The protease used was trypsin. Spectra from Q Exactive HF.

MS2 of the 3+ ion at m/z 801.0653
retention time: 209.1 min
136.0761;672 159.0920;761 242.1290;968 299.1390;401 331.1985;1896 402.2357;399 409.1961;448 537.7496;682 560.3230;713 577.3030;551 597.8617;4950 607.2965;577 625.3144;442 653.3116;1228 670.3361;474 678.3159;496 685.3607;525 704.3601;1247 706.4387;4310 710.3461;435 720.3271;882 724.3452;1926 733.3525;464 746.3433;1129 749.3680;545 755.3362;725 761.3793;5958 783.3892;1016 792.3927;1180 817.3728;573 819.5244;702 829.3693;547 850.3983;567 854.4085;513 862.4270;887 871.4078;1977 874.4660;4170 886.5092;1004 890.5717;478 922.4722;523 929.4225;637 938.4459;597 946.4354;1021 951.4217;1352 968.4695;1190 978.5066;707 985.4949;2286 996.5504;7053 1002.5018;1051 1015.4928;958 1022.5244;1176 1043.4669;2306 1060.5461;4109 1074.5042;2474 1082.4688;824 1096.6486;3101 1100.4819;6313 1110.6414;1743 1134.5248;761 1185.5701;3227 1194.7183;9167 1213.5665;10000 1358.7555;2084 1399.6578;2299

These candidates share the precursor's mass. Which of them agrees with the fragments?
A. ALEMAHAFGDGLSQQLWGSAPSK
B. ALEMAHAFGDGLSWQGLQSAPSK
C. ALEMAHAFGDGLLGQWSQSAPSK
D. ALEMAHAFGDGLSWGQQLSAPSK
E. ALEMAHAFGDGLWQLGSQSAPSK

Answer: E (ALEMAHAFGDGLWQLGSQSAPSK).

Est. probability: 90%
Fragment assignments: 331.1985 [y(3) +PSK] | 402.2357 [y(4) +A] | 704.3601 [y(7) +SQS] | 761.3793 [y(8) +G] | 874.4660 [y(9) +L] | 653.3116 [b(6)] | 724.3452 [b(7) +A] | 871.4078 [b(8) +F] | 1043.4669 [b(10) +GD] | 1100.4819 [b(11) +G] | 1213.5665 [b(12) +L] | 607.2965 [b(12)²⁺] | 1399.6578 [b(13) +W] | 985.4949 [y(10)-NH3] | 1082.4688 [b(11)-H2O] | 625.3144 [a(6)] | 1185.5701 [a(12)] | 159.0920 [imm(W)]